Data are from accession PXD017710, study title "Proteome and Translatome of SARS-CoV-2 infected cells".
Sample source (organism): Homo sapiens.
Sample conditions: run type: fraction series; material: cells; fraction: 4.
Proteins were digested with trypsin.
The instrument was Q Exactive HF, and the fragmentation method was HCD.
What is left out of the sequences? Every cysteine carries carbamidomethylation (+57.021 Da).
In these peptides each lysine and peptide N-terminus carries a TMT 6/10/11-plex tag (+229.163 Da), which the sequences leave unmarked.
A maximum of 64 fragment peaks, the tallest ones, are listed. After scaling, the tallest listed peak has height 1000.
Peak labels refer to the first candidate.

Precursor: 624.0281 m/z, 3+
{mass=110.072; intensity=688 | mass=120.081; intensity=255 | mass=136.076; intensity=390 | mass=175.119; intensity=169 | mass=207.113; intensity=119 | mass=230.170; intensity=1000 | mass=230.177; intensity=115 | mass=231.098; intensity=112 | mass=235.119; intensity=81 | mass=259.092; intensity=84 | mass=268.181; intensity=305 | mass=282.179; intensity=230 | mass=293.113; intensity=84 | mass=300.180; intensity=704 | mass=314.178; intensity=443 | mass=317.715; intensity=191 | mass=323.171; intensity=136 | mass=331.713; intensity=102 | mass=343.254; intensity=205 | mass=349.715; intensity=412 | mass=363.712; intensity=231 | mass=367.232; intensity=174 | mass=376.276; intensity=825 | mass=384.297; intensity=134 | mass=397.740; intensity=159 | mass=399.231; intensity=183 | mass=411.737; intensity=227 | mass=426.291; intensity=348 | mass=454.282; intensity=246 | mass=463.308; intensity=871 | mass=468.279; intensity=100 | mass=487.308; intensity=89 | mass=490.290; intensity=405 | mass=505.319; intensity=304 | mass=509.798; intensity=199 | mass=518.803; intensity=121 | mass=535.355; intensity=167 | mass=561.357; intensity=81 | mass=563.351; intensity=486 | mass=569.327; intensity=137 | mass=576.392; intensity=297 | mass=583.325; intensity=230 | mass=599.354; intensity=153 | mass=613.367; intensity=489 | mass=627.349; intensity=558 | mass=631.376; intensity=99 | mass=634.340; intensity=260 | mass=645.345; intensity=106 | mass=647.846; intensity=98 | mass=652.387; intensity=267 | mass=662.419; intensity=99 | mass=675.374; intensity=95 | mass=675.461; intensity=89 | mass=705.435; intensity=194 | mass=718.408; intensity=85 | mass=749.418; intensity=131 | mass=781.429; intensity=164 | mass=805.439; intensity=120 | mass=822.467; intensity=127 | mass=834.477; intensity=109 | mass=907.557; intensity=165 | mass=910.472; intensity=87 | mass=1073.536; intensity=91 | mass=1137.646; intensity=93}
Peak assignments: y1 at 376.276, y2 at 463.308, y3 at 576.392, y4 at 705.435, y5 at 834.477, b5 at 822.467, b5++ at 411.737, b6++ at 468.279, b7++ at 518.803, b8++ at 583.325, b9++ at 647.846, b3-NH3 at 631.376, b4-NH3 at 718.408, b5-NH3 at 805.439, b7-H2O++ at 509.798, imm Y at 136.076, tag ion at 230.170
Best hit: RYVSSLTEEISK
Match confidence: 99%
Mods: only the fixed ones | Formula: C77[13C]8H142N18[15N]2O26 | Theoretical neutral mass: 1869.0613 Da | Precursor error: +0.6 ppm | Intensity explained: 33% | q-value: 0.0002 | Species: Homo sapiens